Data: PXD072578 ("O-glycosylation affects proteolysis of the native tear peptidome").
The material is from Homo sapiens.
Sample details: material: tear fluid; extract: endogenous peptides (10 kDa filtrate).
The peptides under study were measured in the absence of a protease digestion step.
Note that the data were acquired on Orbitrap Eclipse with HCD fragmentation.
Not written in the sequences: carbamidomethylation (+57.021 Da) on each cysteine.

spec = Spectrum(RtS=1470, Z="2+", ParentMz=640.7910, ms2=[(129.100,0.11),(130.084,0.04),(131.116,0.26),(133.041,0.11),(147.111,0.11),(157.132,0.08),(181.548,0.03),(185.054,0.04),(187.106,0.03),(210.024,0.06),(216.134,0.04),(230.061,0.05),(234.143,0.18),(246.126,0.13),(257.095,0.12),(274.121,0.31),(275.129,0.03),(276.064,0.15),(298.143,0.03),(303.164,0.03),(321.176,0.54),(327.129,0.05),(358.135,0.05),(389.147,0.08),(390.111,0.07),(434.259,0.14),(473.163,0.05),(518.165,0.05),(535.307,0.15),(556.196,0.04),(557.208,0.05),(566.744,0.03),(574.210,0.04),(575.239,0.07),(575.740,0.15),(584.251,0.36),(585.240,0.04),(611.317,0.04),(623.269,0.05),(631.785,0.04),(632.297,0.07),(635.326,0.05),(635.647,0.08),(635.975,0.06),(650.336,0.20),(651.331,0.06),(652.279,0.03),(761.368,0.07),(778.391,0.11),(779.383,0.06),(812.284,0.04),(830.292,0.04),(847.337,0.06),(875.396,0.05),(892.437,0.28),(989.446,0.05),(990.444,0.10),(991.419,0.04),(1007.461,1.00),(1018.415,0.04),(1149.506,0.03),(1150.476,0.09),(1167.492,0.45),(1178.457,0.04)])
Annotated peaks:
  147.111 y1+ +K
  234.143 y2+ +S
  321.176 y3+ +S
  434.259 y4+ +I
  535.307 y5+ +T
  650.336 y6+ +D
  778.391 y7+ +Q
  892.437 y8+ +N
  1007.461 y9+ +D
  1167.492 y10+ +C
  584.251 y10++
  274.121 b2+ +IC
  389.147 b3+ +D
  129.100 y1-H2O+
  130.084 y1-NH3+
  216.134 y2-H2O+
  303.164 y3-H2O+
  761.368 y7-NH3+
  989.446 y9-H2O+
  990.444 y9-NH3+
  1150.476 y10-NH3+
  575.239 y10-H2O++
  575.740 y10-NH3++
  830.292 b7-NH3+
  246.126 a2+
  631.785 p-H2O++
  276.064 int(CD)
  358.135 int(DNQ)
  473.163 int(DNQD)
  518.165 int(CDNQ)
  133.041 imm C(cam)
Interpretation: ICDNQDTISSK - 0.99
Formula: C50H85N15O22S; Monoisotopic mass: 1279.5714 Da; Precursor error: -3.1 ppm; Intensity explained: 74%; Bonds covered: 10 of 10; Organism: Bos taurus; Measured neutral mass: 1279.567 Da; Order not fixed by the main ion series: none